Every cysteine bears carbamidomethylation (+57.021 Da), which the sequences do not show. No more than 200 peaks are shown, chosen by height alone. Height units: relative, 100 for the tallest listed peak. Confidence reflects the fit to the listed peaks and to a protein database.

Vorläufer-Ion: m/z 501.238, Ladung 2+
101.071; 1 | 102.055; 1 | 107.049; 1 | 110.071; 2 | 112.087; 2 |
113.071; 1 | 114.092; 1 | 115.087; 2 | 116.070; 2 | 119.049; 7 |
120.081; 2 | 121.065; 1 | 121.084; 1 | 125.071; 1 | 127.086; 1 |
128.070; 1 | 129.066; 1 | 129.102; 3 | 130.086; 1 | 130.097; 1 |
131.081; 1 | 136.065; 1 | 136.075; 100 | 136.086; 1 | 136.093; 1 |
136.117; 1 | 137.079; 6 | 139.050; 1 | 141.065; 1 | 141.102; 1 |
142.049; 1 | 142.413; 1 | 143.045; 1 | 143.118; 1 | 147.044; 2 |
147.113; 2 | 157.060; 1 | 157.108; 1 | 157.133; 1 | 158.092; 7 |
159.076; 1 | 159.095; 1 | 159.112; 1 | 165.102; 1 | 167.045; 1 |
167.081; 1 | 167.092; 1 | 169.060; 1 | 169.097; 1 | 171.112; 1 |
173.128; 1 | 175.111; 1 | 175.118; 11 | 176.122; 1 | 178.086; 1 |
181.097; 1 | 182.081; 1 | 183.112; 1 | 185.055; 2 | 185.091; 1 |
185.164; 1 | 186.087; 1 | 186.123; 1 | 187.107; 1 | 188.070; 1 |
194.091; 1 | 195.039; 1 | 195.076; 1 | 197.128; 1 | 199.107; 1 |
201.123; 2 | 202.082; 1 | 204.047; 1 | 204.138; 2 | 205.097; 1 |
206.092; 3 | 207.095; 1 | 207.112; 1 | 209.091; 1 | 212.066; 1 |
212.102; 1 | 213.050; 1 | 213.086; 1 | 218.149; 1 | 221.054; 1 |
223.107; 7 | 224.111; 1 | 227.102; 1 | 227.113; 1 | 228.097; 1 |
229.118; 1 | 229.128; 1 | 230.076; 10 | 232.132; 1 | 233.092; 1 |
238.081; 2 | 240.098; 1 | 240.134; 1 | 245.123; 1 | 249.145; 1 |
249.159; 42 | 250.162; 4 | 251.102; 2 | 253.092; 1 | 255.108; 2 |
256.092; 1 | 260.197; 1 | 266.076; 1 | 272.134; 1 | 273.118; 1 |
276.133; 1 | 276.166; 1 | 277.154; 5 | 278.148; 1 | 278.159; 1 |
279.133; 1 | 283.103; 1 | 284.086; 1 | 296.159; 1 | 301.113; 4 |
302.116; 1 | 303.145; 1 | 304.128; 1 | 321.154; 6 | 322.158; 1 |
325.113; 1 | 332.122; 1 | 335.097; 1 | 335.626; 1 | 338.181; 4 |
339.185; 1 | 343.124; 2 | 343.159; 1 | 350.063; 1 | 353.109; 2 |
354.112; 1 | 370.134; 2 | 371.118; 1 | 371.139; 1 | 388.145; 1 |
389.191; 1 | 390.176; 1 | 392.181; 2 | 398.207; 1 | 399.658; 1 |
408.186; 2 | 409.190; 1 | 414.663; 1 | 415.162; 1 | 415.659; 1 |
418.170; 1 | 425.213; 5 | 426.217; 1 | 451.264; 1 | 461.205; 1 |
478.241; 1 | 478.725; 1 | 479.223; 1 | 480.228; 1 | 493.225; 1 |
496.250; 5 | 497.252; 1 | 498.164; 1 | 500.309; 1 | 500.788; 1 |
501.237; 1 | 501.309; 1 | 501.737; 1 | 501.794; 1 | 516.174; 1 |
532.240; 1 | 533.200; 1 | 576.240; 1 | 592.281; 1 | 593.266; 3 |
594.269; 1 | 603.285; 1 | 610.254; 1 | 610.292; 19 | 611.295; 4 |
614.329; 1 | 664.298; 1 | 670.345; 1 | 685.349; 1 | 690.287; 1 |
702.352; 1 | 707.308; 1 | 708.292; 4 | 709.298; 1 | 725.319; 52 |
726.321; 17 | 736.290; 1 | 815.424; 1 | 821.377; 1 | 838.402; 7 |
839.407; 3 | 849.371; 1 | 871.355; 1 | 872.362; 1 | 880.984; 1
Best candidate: YIDNASYR - 99%
Modifications: none; Chemical formula: C44H64N12O15; Matched intensity: 76%; From protein: Transketolase (bma-tkt-1, A0A0K0IYT1); Location: 135-142; Protein's organism: Brugia malayi
Peak labels: 136.075 is imm Y; 725.319 is y(6)+; 249.159 is a(2)+; 610.292 is y(5)+; 726.321 is y(6)+ isotope; 175.118 is y(1)+; 230.076 is internal DN; 838.402 is y(7)+; 158.092 is y(1)-NH3+; 223.107 is internal SY-CO; 321.154 is y(2)-NH3+; 496.250 is y(4)+; 425.213 is y(3)+; 277.154 is b(2)+; 611.295 is y(5)+ isotope; 250.162 is a(2)+ isotope; 338.181 is y(2)+; 708.292 is y(6)-NH3+; 301.113 is internal DNA; 839.407 is y(7)+ isotope; 593.266 is y(5)-NH3+; 255.108 is internal NAS-H2O; 251.102 is internal SY; 408.186 is y(3)-NH3+; 112.087 is imm R-NH3; 392.181 is b(3)+; 201.123 is internal ID-CO; 707.308 is y(6)-H2O+; 131.081 is internal AS-CO; 479.223 is y(4)-NH3+; 186.087 is internal NA; 229.118 is internal ID; 501.237 is p++; 202.082 is internal DN-CO; 141.065 is internal AS-H2O; 159.076 is internal AS; 273.118 is internal NAS; 497.252 is y(4)+ isotope; 388.145 is internal DNAS; 592.281 is y(5)-H2O+; 176.122 is y(1)+ isotope; 157.108 is y(1)-H2O+; 426.217 is y(3)+ isotope; 322.158 is y(2)-NH3+ isotope; 339.185 is y(2)+ isotope; 224.111 is internal SY-CO isotope; 821.377 is y(7)-NH3+; 409.190 is y(3)-NH3+ isotope; 709.298 is y(6)-NH3+ isotope; 664.298 is b(6)+; 501.737 is p++ isotope; 478.241 is y(4)-H2O+; 594.269 is y(5)-NH3+ isotope; 343.159 is internal IDN; 302.116 is internal DNA isotope; 480.228 is y(4)-NH3+ isotope; 278.159 is b(2)+ isotope; 159.095 is y(1)-NH3+ isotope; 233.092 is internal SY-H2O

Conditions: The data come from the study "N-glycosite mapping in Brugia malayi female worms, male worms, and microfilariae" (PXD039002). The analysed material came from Brugia malayi. Worm lysis in SDS/DTT, FASP trypsin digestion, optional Fbs1-GYR N-glycopeptide enrichment, PNGase F deglycosylation in 18O water; nanoLC C18 (Aurora 25 cm) 180 min gradient, Q Exactive, top-10 stepped-energy HCD, technical triplicates. Conditions of this sample: material: microfilariae; time: microfilariae; treatment: PNGase F deglycosylation in 18O water; extract: total tryptic peptides (no enrichment). Peptides were produced with trypsin as the protease. Tandem mass spectra were obtained on Q Exactive by means of HCD fragmentation.